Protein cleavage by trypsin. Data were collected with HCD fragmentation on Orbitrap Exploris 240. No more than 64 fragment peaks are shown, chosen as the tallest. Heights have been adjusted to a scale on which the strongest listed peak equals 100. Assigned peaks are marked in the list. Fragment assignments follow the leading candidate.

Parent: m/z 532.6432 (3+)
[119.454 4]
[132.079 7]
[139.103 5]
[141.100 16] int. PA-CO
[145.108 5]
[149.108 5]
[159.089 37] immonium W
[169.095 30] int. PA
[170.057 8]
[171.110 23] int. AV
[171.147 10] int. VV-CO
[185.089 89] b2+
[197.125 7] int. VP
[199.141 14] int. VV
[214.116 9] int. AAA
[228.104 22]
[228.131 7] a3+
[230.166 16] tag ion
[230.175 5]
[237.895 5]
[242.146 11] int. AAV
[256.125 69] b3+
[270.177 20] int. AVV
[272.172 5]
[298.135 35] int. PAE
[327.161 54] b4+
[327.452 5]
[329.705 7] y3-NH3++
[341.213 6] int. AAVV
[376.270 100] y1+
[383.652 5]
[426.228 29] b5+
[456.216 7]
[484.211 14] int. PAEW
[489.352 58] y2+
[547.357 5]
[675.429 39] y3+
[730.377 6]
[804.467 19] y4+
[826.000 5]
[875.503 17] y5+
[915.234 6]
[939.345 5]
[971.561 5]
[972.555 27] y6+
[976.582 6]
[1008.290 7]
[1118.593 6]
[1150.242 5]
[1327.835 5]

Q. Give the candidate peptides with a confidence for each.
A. (ac)-AAAAVVVPAEWIK(tmt)
ID confidence: 99%